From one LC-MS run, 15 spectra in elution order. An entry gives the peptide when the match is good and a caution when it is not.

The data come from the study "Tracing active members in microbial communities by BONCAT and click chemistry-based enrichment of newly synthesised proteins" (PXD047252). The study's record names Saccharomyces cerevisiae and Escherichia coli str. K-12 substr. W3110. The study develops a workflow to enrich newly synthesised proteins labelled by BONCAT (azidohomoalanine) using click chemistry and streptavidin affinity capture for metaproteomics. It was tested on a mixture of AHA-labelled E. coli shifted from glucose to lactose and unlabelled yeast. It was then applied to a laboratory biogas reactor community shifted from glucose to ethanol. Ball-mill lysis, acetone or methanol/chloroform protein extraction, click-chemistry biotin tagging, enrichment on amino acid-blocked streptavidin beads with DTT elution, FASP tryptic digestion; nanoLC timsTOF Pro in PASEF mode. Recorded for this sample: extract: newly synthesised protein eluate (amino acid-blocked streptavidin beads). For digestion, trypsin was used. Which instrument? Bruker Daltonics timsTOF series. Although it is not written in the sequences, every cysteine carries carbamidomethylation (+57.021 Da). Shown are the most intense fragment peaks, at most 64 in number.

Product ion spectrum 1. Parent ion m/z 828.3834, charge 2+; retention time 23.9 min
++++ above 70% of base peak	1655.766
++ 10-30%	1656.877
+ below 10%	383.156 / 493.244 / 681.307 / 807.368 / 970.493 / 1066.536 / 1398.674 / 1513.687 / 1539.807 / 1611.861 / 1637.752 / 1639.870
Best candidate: AADSETVDRAFSQMK
Chance of being right: 60%
Alternatives: none
Peak labels: y4 493.244; b13-17(2+) 681.307; y12 1398.674; y13 1513.687; p 1655.766

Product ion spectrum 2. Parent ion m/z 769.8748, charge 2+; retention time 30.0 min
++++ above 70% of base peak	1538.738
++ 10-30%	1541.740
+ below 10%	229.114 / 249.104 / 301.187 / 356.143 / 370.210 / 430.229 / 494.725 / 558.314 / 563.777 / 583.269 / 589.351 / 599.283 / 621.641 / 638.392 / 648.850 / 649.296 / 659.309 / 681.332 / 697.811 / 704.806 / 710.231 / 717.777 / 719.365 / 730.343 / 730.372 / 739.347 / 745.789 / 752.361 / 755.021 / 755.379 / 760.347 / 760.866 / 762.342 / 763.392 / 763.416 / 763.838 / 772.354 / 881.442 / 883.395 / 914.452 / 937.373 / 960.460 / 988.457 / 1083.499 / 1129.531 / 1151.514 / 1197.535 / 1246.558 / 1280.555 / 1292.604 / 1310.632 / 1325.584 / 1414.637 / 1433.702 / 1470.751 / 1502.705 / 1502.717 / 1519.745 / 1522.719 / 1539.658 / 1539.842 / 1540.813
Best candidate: no peptide assigned

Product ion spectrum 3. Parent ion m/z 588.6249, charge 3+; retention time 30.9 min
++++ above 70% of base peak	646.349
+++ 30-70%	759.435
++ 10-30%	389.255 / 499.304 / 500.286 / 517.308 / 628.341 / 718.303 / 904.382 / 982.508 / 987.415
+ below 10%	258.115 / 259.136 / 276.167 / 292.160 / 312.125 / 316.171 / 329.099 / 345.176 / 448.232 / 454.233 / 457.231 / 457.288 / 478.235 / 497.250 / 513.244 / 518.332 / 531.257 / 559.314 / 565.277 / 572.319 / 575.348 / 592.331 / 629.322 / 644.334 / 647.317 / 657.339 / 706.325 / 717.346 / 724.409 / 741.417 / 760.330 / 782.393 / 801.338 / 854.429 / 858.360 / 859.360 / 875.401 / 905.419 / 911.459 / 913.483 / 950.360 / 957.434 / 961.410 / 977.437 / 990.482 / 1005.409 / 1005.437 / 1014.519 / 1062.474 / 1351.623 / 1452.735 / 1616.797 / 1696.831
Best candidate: EAEYKDWT[Dehydrated]IEQITR
Chance of being right: 35%
Alternatives: EAE[Dehydrated]YKDWTIEQITR, probability 30%; EAEYKD[Dehydrated]WTIEQITR, probability 20%
Source protein: Tryptophanase (tnaA, Q8XB34); Position in protein: 242-255
Peak labels (top candidate): y2-17 259.136; y2 276.167; b3-18 312.125; y3 389.255; internal T[Dehydrated]IEQ 454.233; y4-18 499.304; y4-17 500.286; internal KDWT[Dehydrated] 513.244; y4 517.308; y5-18 628.341; y5-17 629.322; y5 646.349; b6-18 718.303; y6-18 741.417; y6 759.435; y12(2+) 782.393; b7-18 904.382; a8 977.437; b8-18 987.415; b8 1005.437; y13-18 1616.797

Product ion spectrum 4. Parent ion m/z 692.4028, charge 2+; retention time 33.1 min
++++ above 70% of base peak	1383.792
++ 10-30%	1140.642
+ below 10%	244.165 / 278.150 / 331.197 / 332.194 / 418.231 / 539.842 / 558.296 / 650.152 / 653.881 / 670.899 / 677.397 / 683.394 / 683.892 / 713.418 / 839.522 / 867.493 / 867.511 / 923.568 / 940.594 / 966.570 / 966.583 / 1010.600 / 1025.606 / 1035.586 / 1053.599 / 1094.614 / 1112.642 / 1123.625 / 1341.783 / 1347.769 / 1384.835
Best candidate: [Carbamyl]-SASIRIPVVSSPK
Chance of being right: 65%
Alternatives: none
Peak labels: y2 244.165; y3 331.197; y4 418.231; y10-17(2+) 539.842; b5 558.296; p-18(2+) 683.394; p-17(2+) 683.892; y7 713.418; b8 867.511; b9 966.570; a10 1025.606; b10-18 1035.586; b10 1053.599; a11 1112.642; b11-17 1123.625; b11 1140.642; p 1383.792

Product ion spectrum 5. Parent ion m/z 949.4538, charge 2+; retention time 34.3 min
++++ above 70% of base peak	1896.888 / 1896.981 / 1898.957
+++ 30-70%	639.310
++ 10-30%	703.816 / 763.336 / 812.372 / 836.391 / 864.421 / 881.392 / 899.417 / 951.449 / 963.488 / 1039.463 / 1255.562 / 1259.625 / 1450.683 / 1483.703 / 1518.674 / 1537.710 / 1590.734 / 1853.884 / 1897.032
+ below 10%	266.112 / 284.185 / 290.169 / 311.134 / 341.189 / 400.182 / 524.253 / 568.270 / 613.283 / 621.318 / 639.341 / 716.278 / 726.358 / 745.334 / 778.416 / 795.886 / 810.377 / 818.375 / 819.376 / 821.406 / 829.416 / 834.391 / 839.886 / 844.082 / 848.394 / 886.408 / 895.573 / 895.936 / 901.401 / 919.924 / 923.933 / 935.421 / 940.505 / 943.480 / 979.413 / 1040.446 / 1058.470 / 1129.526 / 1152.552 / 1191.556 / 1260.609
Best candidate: AAGEAPAAPQVTAEDASASLA
Chance of being right: 99%
Alternatives: none
Precursor mass error: -7.1 ppm; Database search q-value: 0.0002; Source protein: DNA-directed RNA polymerase subunit beta' (rpoC, P0A8T8); Position in protein: 1374-1394
Peak labels: y3 290.169; b4-18 311.134; b5 400.182; b7 568.270; b8 639.310; y8-18 745.334; y8 763.336; y9 834.391; b10 864.421; y10 935.421; b11 963.488; y13 1259.625; b16 1450.683; b17 1537.710; b18-18 1590.734

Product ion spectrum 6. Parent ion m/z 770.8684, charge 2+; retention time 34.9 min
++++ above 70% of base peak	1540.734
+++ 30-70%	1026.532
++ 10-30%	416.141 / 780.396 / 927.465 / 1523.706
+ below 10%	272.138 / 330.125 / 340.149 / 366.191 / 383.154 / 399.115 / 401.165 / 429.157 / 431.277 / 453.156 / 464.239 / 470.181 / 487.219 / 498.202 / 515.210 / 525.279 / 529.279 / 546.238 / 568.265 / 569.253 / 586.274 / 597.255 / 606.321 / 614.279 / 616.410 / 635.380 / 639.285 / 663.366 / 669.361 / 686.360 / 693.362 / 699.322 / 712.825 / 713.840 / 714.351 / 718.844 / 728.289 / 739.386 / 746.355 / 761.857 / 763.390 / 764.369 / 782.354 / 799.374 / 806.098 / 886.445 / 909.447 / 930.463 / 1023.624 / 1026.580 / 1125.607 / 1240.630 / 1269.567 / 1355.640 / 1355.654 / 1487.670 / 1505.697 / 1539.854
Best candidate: NADDVVFSFDRQK
Chance of being right: 99%
Alternatives: none
Precursor mass error: -6.2 ppm; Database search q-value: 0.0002; Source protein: Dipeptide-binding protein (dppA, P23847); Position in protein: 114-126
Peak labels: b4-17 399.115; internal ADDV 401.165; b4 416.141; y3 431.277; y7(2+) 464.239; b5 515.210; y4-17 529.279; b6-17 597.255; b6 614.279; y5 693.362; y12(2+) 713.840; p-18(2+) 761.857; y6 780.396; y7-18 909.447; y7 927.465; y8 1026.532; y9 1125.607; y10 1240.630; y11 1355.654; p 1540.734

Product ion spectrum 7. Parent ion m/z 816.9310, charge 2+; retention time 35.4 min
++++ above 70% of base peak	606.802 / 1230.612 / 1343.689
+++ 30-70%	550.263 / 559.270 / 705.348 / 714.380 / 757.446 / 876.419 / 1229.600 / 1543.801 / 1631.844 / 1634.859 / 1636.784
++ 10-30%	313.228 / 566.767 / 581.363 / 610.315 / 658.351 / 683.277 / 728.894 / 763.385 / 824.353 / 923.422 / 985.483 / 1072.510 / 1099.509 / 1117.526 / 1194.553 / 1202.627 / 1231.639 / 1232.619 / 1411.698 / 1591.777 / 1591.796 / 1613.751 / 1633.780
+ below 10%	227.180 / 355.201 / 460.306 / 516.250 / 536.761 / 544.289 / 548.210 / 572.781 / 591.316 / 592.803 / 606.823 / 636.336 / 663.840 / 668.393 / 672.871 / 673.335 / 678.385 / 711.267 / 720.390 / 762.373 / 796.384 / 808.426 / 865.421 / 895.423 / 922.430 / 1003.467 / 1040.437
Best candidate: YAGQDKVNPGSIILSA
Chance of being right: 90%
Alternatives: none
Precursor mass error: -2.7 ppm; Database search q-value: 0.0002; Source protein: Isocitrate dehydrogenase [NADP] (icd, P08200); Position in protein: 345-360
Peak labels: b11-18(2+) 550.263; b11(2+) 559.270; internal PGSIIL 581.363; b12-18(2+) 606.802; b13-17(2+) 663.840; b14-17(2+) 720.390; b14(2+) 728.894; y8 757.446; b7 762.373; p-17(2+) 808.426; b8 876.419; b11-18 1099.509; b11 1117.526; b12 1230.612; b13 1343.689; b15 1543.801

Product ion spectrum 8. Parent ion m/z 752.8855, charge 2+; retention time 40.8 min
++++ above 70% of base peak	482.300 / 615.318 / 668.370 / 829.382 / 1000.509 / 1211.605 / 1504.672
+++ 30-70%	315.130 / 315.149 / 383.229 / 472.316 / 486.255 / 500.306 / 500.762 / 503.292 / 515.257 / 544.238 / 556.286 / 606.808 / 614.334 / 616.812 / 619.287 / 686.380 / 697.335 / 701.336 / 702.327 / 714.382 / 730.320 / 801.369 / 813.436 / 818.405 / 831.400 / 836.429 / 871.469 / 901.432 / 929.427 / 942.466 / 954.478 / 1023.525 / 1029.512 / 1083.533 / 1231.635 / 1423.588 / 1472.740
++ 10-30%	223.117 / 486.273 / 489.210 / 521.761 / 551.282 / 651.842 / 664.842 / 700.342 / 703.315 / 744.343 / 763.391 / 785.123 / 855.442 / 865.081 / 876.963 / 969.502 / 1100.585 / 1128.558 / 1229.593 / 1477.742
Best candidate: VTVSLWQGETQVAS
Chance of being right: 85%
Alternatives: none
Precursor mass error: -0.3 ppm; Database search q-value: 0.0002; Source protein: Beta-galactosidase (lacZ, Q8X685); Position in protein: 257-270
Peak labels: internal QGE 315.130; b5-18 482.300; internal VSLW 486.273; b5 500.306; internal SLWQ 515.257; b6-18 668.370; b6 686.380; y8-18 801.369; b8 871.469; b9 1000.509; b10-18 1083.533; b11-18 1211.605; b11 1229.593

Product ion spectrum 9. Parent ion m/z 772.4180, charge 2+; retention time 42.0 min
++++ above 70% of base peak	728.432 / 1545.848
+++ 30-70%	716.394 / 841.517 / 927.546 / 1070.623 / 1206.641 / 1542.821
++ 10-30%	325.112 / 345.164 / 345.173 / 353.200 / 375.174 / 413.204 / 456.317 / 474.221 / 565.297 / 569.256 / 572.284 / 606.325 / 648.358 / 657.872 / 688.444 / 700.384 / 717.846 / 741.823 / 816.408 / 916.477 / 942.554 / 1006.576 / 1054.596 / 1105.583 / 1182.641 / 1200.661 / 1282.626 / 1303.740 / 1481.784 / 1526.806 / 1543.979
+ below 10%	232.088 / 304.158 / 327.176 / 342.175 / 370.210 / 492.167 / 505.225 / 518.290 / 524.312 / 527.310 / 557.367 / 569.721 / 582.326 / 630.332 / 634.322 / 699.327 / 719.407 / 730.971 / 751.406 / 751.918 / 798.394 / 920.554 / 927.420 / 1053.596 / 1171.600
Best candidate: [Carbamyl]-STLEQTIGNTPLVK
Chance of being right: 80%
Alternatives: none
Peak labels: y4 456.317; b4 474.221; y5 557.367; y7 728.432; b7-18 798.394; b7 816.408; y8 841.517; y10-17 1053.596; y10 1070.623; y11-17 1182.641

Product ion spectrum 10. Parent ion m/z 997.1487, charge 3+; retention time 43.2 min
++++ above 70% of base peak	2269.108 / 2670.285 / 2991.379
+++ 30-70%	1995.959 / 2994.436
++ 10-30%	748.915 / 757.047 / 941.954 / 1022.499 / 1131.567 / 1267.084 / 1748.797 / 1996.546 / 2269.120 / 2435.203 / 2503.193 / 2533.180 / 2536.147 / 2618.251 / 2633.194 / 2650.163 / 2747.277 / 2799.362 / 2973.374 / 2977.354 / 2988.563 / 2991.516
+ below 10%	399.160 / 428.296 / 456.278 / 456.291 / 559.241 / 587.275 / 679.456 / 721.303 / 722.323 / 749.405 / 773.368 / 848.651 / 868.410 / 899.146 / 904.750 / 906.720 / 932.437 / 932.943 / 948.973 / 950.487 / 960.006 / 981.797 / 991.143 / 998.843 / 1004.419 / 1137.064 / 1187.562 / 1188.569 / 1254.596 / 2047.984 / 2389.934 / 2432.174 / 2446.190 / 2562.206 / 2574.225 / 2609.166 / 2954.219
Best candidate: EIEGEYPQFGNNDPRVDDLAVDLVER
Chance of being right: 60%
Alternatives: none
Peak labels: b6 721.303; y13(2+) 748.915; y17(2+) 948.973; p-18(3+) 991.143; y18(2+) 1022.499; y20 2269.120; y21 2432.174; y23 2618.251; y24 2747.277

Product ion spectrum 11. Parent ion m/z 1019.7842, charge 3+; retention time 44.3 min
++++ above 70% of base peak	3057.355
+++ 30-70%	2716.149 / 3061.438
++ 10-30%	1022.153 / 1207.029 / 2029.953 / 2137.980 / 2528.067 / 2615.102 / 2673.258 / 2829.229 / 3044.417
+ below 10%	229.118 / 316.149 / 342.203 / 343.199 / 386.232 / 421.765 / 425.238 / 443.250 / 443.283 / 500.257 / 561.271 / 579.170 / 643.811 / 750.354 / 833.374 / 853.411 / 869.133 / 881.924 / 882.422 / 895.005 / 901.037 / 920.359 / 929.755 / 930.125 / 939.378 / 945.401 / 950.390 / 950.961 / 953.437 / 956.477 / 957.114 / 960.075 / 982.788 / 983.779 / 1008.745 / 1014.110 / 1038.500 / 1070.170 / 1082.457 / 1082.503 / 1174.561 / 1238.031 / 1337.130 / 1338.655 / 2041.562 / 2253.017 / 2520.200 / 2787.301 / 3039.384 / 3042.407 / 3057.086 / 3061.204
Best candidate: DLITSDCDPYDSEFITGERTSEGFFR
Chance of being right: 90%
Alternatives: none
Precursor mass error: -1.2 ppm; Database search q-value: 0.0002; Source protein: Isocitrate lyase (aceA, P0A9G6); Position in protein: 239-264
Peak labels: b2 229.118; b3 342.203; b4-18 425.238; b4 443.250; y8(2+) 500.257; y11(2+) 643.811; y15(2+) 881.924; y15(2+) isotope 882.422; b8 920.359; p-17(3+) 1014.110; y20(2+) 1207.029; y18 2137.980; y19 2253.017; y21 2528.067; y22 2615.102; y23 2716.149; y24 2829.229; p 3057.355

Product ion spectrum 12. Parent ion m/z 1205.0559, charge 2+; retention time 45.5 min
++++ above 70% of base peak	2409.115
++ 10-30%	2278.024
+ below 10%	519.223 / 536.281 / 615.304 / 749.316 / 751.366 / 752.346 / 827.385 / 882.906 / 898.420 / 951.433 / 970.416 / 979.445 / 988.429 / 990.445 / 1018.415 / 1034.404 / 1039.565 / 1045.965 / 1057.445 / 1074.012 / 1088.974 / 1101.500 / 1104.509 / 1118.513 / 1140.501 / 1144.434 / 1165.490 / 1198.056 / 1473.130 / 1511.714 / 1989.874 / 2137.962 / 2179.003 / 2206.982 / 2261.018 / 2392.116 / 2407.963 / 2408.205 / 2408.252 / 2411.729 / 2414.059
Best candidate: VTGDKNPDYTGTYVFTNDFAAL
Chance of being right: 90%
Alternatives: none
Precursor mass error: -8.3 ppm; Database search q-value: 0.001; Source protein: Galactose-1-phosphate uridylyltransferase (galT, P09148); Position in protein: 61-82
Peak labels: y5 536.281; b6 615.304; y7 751.366; b8 827.385; y8 898.420; b9 990.445; b14 1511.714; b20 2206.982; b21-17 2261.018; b21 2278.024; p 2409.115

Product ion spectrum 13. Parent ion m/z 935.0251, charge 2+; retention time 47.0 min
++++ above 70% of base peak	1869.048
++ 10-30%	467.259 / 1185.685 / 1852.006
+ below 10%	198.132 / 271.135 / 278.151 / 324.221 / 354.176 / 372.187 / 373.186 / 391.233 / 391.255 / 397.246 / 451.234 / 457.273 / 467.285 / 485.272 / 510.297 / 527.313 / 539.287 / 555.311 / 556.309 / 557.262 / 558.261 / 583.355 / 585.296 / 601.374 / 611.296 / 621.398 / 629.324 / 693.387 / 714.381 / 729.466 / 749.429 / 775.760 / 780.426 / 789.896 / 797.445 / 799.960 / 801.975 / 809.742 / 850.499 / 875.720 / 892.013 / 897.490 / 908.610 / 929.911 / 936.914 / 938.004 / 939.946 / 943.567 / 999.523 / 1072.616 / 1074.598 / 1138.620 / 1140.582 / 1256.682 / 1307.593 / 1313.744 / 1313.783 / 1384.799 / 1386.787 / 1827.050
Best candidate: [Carbamyl]-QVTIAQLEDVKPLLMK
Chance of being right: 90%
Alternatives: none
Precursor mass error: -4.5 ppm; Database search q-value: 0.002; Source protein: High-affinity zinc uptake system protein ZnuA (znuA, P39172); Position in protein: 101-116
Peak labels: b2 271.135; y2 278.151; b3-18 354.176; b3 372.187; y3 391.233; a4 457.273; b4-18 467.259; b4 485.272; b5-17 539.287; b5 556.309; y5 601.374; y6 729.466; y13(2+) 749.429; b7-17 780.426; b7 797.445; y14(2+) 799.960; y8 943.567; y9 1072.616; b10 1140.582; y10 1185.685; y11 1313.744; y12 1384.799; p 1869.048

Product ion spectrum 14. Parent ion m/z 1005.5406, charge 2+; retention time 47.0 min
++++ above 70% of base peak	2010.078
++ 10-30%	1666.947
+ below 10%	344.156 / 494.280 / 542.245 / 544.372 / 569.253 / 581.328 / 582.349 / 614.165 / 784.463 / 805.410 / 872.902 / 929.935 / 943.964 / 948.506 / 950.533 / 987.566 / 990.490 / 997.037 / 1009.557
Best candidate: DIDVPAALIDSEIDVLRR
Chance of being right: 60%
Alternatives: none
Peak labels: y8 987.566; p-17(2+) 997.037; y15 1666.947; p 2010.078

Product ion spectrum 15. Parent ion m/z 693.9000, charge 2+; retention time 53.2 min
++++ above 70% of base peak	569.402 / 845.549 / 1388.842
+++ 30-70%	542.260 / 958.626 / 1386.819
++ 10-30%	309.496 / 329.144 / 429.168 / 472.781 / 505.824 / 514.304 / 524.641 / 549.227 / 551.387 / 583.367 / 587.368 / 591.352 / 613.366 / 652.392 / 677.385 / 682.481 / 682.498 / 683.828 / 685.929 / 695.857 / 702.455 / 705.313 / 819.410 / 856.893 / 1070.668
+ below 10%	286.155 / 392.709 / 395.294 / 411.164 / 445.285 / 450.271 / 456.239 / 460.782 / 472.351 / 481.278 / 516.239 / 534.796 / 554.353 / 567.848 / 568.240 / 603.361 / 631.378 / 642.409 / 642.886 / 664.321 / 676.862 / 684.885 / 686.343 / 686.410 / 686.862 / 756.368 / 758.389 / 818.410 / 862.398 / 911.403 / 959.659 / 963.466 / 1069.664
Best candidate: [Carbamyl]-GAEQIYIPVLIK
Chance of being right: 35%
Alternatives: none
Peak labels: internal AEQ 329.144; b4-18 411.164; b4 429.168; y4 472.351; b5 542.260; y5 569.402; y6 682.481; p-18(2+) 684.885; b6 705.313; b7 818.410; y7 845.549; y8 958.626; y9-17 1069.664; y9-17 isotope 1070.668